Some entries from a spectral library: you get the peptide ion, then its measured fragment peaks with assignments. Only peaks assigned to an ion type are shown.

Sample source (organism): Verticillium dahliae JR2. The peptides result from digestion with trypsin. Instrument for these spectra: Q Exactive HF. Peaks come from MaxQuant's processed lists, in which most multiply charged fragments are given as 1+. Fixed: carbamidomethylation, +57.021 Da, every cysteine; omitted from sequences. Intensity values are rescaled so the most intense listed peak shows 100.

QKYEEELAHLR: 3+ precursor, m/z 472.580
101.071	7	a1
102.056	26	imm E
110.072	63	imm H
120.081	46	b2-H2O^2
136.076	100	imm Y
175.119	54	y1
213.135	18	y3^2
239.150	14	b2-H2O
240.134	26	b2-NH3
248.654	5	y4^2
288.203	19	y2
360.713	6	y6-H2O^2
425.264	33	y3
490.252	6	y8-NH3^2
496.297	67	y4
531.254	12	b4-H2O
609.381	19	y5
738.426	6	y6
790.336	6	b6-NH3
867.464	6	y7
Est. probability: 99%

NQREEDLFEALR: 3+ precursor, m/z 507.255
120.081	100	imm F
157.134	8	int. AL-CO
158.093	6	y1-NH3
175.119	35	y1
185.129	3	int. AL
243.108	3	b2
249.124	15	int. FE-CO
271.176	4	y2-NH3
277.118	8	int. FE
288.201	2	y2
318.177	7	y5^2
348.156	3	int. FEA
359.240	51	y3
386.664	7	b6^2
470.272	11	y4-H2O
488.284	96	y4
530.222	6	int. REED
618.331	2	y5-NH3
635.351	78	y5
657.294	3	b5
748.442	7	y6
754.316	2	b6-H2O
755.305	12	b6-NH3
772.323	96	b6
868.389	3	b7-NH3
885.408	38	b7
1277.651	9	y10
Est. probability: 99%

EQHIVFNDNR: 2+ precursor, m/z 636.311
101.071	41	imm Q
110.072	43	imm H
120.081	5	imm F
175.119	13	y1
223.156	21	int. HI-CO
240.098	7	b2-H2O
241.082	4	b2-NH3
251.150	21	int. HI
289.161	69	y2
377.156	51	b3-H2O
395.167	55	b3
490.242	15	b4-H2O
507.760	19	y8^2
508.255	24	b4
518.235	9	y4
589.307	8	b5-H2O
607.320	4	b5
627.302	10	precursor-H2O^2
665.301	42	y5
747.347	4	y6-NH3
764.368	100	y6
877.453	56	y7
1014.516	14	y8
Est. probability: 99%

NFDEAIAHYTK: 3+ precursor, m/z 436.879
102.055	14	imm E
110.072	41	imm H
120.081	100	imm F
129.103	71	y1-H2O
130.086	18	y1-NH3
136.076	21	imm Y
147.113	29	y1
157.134	28	int. AI-CO
185.128	13	int. AI
209.104	20	int. AH
230.150	5	y2-H2O
234.124	68	a2
235.106	5	int. FD-CO
245.075	47	int. DE
248.159	17	y2
263.102	14	int. FD
274.644	10	y4^2
301.128	13	int. HY
310.164	18	y5^2
316.113	24	int. DEA
322.188	5	int. IAH
366.704	10	y6^2
372.168	18	int. AHY
393.221	4	y7-H2O^2
402.223	11	y7^2
411.223	39	y3
485.252	5	int. IAHY
530.266	4	y4-H2O
548.283	34	y4
619.318	74	y5
732.403	25	y6
803.441	23	y7
914.472	31	y8-H2O
Est. probability: 99%